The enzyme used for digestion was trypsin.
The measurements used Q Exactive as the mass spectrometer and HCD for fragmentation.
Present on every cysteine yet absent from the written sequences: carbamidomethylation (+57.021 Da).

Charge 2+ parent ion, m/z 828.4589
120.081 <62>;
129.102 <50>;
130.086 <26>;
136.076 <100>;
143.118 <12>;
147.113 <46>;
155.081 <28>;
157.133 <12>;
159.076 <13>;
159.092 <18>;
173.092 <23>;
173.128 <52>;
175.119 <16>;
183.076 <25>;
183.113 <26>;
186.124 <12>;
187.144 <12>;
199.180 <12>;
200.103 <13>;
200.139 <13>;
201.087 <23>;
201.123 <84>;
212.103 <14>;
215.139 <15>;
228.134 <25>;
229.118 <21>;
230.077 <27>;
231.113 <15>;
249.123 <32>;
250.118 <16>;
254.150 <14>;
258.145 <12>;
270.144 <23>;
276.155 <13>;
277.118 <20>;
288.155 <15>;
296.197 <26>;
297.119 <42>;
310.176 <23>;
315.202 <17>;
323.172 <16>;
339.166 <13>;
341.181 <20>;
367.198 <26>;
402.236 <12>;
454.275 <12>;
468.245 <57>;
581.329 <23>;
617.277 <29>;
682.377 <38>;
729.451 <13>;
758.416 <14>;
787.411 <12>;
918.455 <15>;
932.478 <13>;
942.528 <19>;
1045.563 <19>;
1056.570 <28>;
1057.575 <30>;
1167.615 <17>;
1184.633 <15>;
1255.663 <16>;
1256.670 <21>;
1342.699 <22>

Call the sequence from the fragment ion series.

From precursor m/z 828.4589 and charge 2+, the neutral mass comes to 1654.903 Da.

The y series is read from the C-terminus and starts from water plus a proton (19.018):
y1 147.113: +128.095 = K
y2 310.176: +163.063 = Y
y3 367.198: +57.022 = G
y4 468.245: +101.047 = T
y5 581.329: +113.084 = L/I
y6 682.377: +101.048 = T
y8 942.528: +260.151 = a gap that may be F + L/I (this step gives no order)
y9 1056.570: +114.042 = N
y10 1184.633: +128.063 = Q
y11 1255.663: +71.030 = A
y12 1342.699: +87.036 = S
Interval from the last y ion to the full peptide (MH+): 313.21 = a stretch of undetermined residues

Sequence with mass gaps: [gap 313.21]SAQN[gap 260.151]TLTGYK. Read L as L or I.

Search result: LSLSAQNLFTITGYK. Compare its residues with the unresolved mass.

The gap of 313.21 is LSL, calculated 313.200.
The gap of 260.151 is LF, calculated 260.152.
Total: 1654.893 Da calculated, 1654.903 Da from the precursor.

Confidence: high
Identified fragments: immonium F = 120.081 | y1-H2O = 129.102 | y1-NH3 = 130.086 | immonium Y = 136.076 | y1 = 147.113 | int(SA) = 159.076 | a2 = 173.128 | b2-H2O = 183.113 | int(TI-CO) = 187.144 | int(AQ) = 200.103 | int(NL-CO) = 200.139 | b2 = 201.123 | int(TI) = 215.139 | int(NL) = 228.134 | int(FT-H2O) = 231.113 | int(FT) = 249.123 | int(SLS-H2O) = 270.144 | int(SLS) = 288.155 | b3-H2O = 296.197 | y2 = 310.176 | y3 = 367.198 | y4 = 468.245 | y5 = 581.329 | y6 = 682.377 | y8 = 942.528 | y9 = 1056.570 | b10-H2O = 1057.575 | y10 = 1184.633 | y11 = 1255.663 | y11+i = 1256.670 | y12 = 1342.699